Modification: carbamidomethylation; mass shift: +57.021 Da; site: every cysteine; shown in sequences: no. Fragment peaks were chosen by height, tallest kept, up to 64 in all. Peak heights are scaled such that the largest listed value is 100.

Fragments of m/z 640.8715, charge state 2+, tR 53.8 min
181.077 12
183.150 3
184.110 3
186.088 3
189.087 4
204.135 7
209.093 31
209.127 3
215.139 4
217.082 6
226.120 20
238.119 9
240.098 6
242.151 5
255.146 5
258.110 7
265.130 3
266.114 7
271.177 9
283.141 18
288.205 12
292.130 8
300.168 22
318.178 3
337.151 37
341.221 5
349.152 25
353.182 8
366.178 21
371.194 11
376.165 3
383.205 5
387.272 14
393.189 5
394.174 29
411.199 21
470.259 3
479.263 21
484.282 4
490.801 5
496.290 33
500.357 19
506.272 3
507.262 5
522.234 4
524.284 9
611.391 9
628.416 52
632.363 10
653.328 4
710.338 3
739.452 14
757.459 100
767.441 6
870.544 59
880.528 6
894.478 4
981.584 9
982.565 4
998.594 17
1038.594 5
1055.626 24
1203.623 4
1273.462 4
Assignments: none made
Rank 1: none found
Measured neutral mass: 1279.728 Da

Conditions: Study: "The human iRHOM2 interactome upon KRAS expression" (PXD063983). In terms of species, the sample is from Homo sapiens. Conditions of this sample: material: cells (anti-HA immunoprecipitate); genotype: HA-iRhom2 wild type; treatment: KRAS G12V expression; medium: DMEM high glucose with 10% FBS; extract: anti-HA pull-down, on-bead tryptic digest. Digest: trypsin. MS instrument: Q Exactive | fragmentation: HCD.